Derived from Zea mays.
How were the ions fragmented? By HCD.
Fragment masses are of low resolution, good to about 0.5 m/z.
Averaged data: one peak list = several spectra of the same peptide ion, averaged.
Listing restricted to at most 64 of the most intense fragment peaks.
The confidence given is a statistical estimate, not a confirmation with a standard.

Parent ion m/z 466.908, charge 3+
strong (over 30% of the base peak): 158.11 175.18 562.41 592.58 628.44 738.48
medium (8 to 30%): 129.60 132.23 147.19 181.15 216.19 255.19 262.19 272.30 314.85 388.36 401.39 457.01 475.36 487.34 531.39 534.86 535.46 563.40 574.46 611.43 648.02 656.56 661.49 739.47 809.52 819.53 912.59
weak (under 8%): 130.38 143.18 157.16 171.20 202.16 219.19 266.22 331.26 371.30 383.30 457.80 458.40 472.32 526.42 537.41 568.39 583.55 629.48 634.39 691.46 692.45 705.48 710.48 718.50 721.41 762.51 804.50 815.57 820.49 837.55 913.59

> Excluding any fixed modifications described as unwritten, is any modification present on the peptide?
Negative.

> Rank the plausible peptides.
SQDRPPGVSSGGVR
Confidence in the match: very strong

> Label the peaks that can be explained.
y1+ +R	175.18
y4+ +GGV	388.36
y5+ +S	475.36
y6+ +S	562.41
y7+ +V	661.49
y8+ +G	718.50
y9+ +P	815.57
y10+ +P	912.59
y10++	457.01
y12++ +DR	592.58
y13++ +Q	656.56
b2+ +SQ	216.19
b4+ +DR	487.34
b7+ +PPG	738.48
b8+ +V	837.55
y4-NH3+	371.30
y5-NH3+	458.40
b7-NH3+	721.41
b8-H2O+	819.53
y11++ or b11++	534.86
b7+ isotope	739.47
y10+ isotope	913.59